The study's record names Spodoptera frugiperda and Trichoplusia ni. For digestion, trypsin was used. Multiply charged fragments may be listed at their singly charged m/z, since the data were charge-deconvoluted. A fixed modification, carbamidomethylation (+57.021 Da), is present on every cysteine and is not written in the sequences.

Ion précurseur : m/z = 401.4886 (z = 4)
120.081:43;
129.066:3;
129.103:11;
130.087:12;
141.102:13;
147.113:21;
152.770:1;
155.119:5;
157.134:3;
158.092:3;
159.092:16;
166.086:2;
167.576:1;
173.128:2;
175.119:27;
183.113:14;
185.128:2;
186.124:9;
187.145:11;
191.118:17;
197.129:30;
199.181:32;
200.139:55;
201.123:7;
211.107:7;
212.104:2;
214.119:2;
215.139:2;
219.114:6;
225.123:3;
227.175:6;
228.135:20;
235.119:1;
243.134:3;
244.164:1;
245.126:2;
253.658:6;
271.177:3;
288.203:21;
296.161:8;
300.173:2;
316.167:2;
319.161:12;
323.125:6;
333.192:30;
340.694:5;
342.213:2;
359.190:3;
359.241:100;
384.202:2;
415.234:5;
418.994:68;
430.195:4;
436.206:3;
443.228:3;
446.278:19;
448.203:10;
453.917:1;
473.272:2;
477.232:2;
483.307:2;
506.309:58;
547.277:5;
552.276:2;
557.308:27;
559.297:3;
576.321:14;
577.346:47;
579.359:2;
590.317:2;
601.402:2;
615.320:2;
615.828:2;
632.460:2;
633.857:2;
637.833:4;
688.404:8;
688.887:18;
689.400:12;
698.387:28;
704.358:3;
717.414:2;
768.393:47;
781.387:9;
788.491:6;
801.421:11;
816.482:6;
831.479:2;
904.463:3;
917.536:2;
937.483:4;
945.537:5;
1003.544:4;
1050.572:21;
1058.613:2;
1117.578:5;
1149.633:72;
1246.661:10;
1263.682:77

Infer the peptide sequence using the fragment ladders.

The 4+ precursor ion, m/z 401.4886, has neutral mass 1601.925 Da.

y series, C-terminal residue first, counted from water plus a proton (19.018):
y1 147.113: +128.095 = K
y3 319.161: +172.048 = a gap, perhaps D + G
y4 448.203: +129.042 = E
y5 547.277: +99.074 = V
y7 781.387: +234.110 = a gap, perhaps A + Y, or F + S, or H + P
y8 937.483: +156.096 = R
y9 1050.572: +113.089 = L/I
y10 1149.633: +99.061 = V
y11 1263.682: +114.049 = N
What is left from the last y ion to MH+: 339.25 = an unassigned stretch

That gives <339.25>NVLR<234.110>VE<172.048>K; these steps do not settle the rest. Read L as L or I.

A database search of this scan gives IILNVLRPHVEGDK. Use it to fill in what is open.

IIL weighs 339.252, for the gap of 339.25.
PH weighs 234.112, for the gap of 234.110.
GD weighs 172.048, for the gap of 172.048.
The whole peptide comes to 1601.925 Da, against 1601.925 measured.

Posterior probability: 99%
Ions assigned: y1 +K = 147.113, y3 +GD = 319.161, y4 +E = 448.203, y5 +V = 547.277, y7 +PH = 781.387, y8 +R = 937.483, y9 +L = 1050.572, y10 +V = 1149.633, y11 +N = 1263.682, y12^2 +L = 688.887, b2 +II = 227.175, y1-H2O = 129.103, y1-NH3 = 130.087, y4-H2O = 430.195, y11-NH3 = 1246.661, a2 = 199.181, internal NVLR = 483.307